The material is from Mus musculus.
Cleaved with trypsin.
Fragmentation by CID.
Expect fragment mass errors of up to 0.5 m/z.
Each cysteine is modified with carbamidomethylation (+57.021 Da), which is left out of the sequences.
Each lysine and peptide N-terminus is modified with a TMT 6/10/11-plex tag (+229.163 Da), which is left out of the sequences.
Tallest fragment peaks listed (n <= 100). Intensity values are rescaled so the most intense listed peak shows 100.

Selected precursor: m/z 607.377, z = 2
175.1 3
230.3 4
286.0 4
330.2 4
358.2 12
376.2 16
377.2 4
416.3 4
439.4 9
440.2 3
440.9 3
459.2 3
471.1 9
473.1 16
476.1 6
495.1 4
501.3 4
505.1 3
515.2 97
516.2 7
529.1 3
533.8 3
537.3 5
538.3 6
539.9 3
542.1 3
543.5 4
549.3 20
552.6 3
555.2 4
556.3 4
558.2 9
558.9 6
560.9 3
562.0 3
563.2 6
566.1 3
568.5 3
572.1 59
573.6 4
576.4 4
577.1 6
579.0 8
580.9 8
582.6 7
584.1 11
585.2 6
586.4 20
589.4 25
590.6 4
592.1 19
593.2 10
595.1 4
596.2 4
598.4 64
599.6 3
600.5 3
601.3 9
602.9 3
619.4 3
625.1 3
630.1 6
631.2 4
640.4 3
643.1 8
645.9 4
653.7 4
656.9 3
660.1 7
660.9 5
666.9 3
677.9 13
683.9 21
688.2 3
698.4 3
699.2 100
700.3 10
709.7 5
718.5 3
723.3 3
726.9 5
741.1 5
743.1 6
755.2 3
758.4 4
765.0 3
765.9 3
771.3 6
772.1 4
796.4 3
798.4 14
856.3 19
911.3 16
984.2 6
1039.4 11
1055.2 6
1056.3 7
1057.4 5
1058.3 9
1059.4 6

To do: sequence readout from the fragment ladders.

With a charge of 2+, the precursor at m/z 607.377 amounts to 1212.739 Da as a neutral molecule.

y series, read from the C-terminus, beginning at water plus a proton (19.018):
y1 175.1: +156.1 = R
y(n) 515.2: +340.1 = unidentified residues
y(n) 630.1: +114.9 = D
y(n) 856.3: +226.2 = a gap that fits E + P, or L/I + L/I (order open)
Last y ion to MH+: 357.4 = Q with the terminal +229.16

b series, N-terminal residue first, counted from a proton (1.007):
b1 358.2: +357.2 = Q with the terminal +229.16
b2 471.1: +112.9 = L/I
b3 584.1: +113.0 = L/I
b4 699.2: +115.1 = D
b5 798.4: +99.2 = V
b6 911.3: +112.9 = L/I
b7 1039.4: +128.1 = Q
Remaining mass between the last b ion and MH+ - H2O: 156.3 = R

The matching peptide is QLLDVLQR; 1212.739 Da is its calculated mass. The mass differences alone cannot distinguish L from I.

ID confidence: confident, 99%
Ions assigned: y1 (175.1), y4 (515.2), y5 (630.1), y7 (856.3), b1 (358.2), b2 (471.1), b3 (584.1), b4 (699.2), b5 (798.4), b6 (911.3), b7 (1039.4), a3 (556.3), p-H2O++ (598.4), y4 13C (516.2), b4 13C (700.3)